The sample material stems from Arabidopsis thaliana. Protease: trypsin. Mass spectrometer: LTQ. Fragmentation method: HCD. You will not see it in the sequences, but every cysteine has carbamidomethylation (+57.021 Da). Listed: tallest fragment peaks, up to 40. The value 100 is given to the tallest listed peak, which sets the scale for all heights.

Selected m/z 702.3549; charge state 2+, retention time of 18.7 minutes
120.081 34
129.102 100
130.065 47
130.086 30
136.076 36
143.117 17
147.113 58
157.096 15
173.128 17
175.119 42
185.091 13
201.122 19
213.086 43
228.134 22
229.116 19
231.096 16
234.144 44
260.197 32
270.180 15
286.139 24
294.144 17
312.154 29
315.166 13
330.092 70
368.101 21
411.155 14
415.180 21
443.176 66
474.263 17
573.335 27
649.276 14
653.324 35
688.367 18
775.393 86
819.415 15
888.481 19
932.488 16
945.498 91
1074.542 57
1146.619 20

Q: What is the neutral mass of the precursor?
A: It is 1402.695 Da, since (m/z − 1.00728) × 2 gives that value.

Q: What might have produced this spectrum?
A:
1. ETVEGISDVEAVR	0.99

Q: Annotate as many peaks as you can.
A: y1 175.119; y4 474.263; y5 573.335; y6 688.367; y7 775.393; y8 888.481; y9 945.498; y10 1074.542; b2 231.096; b2-H2O 213.086; b3-H2O 312.154; int VEG 286.139; int DVEA 415.180

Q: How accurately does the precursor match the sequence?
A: The mass error is +0.9 ppm, as the calculated m/z is 702.3543.

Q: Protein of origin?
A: Alpha-aminoadipic semialdehyde synthase (LKR/SDH, Q9SMZ4), residues 645 to 657; number of other genes with the same peptide: 3.

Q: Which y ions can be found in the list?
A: y1, y4, y5, y6, y7, y8, y9 and y10.